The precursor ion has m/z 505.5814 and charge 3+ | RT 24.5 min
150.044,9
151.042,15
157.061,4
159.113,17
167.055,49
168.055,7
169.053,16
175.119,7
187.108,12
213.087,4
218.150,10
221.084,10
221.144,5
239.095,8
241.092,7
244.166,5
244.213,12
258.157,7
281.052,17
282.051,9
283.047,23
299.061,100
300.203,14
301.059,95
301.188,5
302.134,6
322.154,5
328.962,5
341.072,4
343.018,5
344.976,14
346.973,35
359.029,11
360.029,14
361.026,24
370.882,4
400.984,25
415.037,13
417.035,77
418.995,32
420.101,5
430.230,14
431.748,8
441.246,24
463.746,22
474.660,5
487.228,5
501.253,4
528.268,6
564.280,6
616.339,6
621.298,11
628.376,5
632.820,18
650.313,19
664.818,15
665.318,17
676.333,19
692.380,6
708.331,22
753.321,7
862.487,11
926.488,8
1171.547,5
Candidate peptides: {"VSSADEPHKLEM[+15.9949]R": 0.90}
Elemental formula: C62H103N19O23S
Monoisotopic mass: 1513.7195 Da
Error: +1.9 ppm
Bond coverage: 9 of 12
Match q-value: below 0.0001
From protein: Protein kinase, putative (EHI_158590, C4M7G3)
Position in protein: 411-423
Species: Entamoeba histolytica
Annotation: {"159.113": "a2", "175.119": "y1", "187.108": "b2", "258.157": "y2-CH4SO", "322.154": "y2", "431.748": "y7-CH4SO++", "463.746": "y7++", "528.268": "y8++", "564.280": "y4", "621.298": "y10++", "628.376": "y5-CH4SO", "632.820": "y11-CH4SO++", "664.818": "y11++", "665.318": "y11++ iso1", "676.333": "y12-CH4SO++", "692.380": "y5", "708.331": "y12++", "862.487": "y7-CH4SO", "926.488": "y7"}

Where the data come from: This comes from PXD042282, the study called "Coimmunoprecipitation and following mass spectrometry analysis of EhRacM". The sample material stems from Entamoeba histolytica HM-1:IMSS. Experimental condition: strain: HM-1:IMSS; material: trophozoites; genotype: HA-EhRacM overexpression; treatment: DSP crosslinking; medium: BIS medium; extract: anti-HA co-immunoprecipitation eluate. The digestion used trypsin. Which instrument? Orbitrap Fusion Lumos.